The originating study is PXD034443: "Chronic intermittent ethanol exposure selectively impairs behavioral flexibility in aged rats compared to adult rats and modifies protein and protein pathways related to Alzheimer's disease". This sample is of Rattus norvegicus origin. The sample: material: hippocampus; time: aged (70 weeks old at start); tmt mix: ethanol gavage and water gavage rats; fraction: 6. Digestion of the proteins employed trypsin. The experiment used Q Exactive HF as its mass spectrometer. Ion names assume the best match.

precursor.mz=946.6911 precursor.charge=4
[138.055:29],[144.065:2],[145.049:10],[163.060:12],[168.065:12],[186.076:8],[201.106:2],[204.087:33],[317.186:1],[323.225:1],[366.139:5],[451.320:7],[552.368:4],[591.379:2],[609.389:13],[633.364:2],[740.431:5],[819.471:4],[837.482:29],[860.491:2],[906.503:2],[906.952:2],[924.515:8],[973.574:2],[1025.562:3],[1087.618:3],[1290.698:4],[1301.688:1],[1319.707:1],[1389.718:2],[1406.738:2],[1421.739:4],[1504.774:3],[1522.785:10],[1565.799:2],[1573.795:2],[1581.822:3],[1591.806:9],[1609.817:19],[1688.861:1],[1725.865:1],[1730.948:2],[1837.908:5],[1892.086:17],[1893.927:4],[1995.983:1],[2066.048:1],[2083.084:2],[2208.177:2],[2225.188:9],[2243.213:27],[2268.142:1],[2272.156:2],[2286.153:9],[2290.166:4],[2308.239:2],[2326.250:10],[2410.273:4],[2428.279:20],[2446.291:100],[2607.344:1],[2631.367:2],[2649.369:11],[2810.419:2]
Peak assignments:
HexNAc fragment: 138.055
HexNAc fragment: 144.065
HexNAc-2H2O: 168.065
HexNAc-H2O: 186.076
HexNAc: 204.087
b3++: 317.186
HexHexNAc: 366.139
y1: 451.320
y2: 552.368
y3-H2O: 591.379
y3: 609.389
b3: 633.364
y4: 740.431
y5-H2O: 819.471
y5: 837.482
b5: 860.491
y6-H2O: 906.503
y6: 924.515
b6: 973.574
y7: 1025.562
b7: 1087.618
b9-H2O: 1301.688
b9: 1319.707
b10-NH3: 1389.718
b10: 1406.738
Y0: 2243.213
Y1: 2446.291
Y2: 2649.369
Ranked matches:
#1 [+304.2071]-RGDLNIN[+1540.5285]MTSPMGTK[+304.2071]	0.90
Formula: C140[13C]14H261N25[15N]4O74S2; Precursor mass error: +0.2 ppm; Matched intensity: 63%; Backbone bonds with an ion: 11 of 14; Order not shown by the fragments: R1-D3, L4-N5